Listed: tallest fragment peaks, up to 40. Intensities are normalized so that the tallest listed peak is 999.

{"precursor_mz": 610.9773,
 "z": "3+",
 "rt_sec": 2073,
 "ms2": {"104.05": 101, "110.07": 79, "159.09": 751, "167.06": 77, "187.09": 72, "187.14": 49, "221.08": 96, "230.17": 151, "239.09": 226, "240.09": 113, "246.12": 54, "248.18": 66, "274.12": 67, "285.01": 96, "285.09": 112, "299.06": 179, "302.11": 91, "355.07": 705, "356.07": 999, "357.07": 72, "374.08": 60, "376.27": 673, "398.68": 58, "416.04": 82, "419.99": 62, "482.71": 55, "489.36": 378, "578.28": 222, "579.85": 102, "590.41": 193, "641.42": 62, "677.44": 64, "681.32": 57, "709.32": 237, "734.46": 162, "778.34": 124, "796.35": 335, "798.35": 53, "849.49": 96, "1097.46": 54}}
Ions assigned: 104.05 immonium M, 159.09 immonium W, 230.17 cleaved tag, 246.12 internal-SW-CO, 274.12 internal-SW, 302.11 internal-WD, 376.27 y1, 489.36 y2, 578.28 b3, 590.41 y3, 677.44 y4, 681.32 a4, 709.32 b4, 734.46 y5, 778.34 b5-H2O, 796.35 b5, 849.49 y6, 1097.46 b7
Best hit: [TMT6plex]-TSC[Carbamidomethyl]MSWDGSTLK[TMT6plex] (near certain, 99%)
Calculated monoisotopic mass: 1829.9058 Da | Explained intensity: 52% | Bonds covered: 9 of 11 | From protein: Dissimilatory-type sulfite reductase subunit alpha (dsrA, A0A6P1ZMT0) | Position in protein: 286-297 | Measured neutral mass: 1829.910 Da | Residues whose order the peaks leave open: T1-C3

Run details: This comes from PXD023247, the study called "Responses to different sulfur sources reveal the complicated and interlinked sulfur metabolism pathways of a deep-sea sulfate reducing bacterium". organism=Oceanidesulfovibrio marinus. Sample details: run type: fraction series; strain: CS1; material: cells. Protease used: trypsin. Fragmentation by HCD; spectra measured on Q Exactive Plus.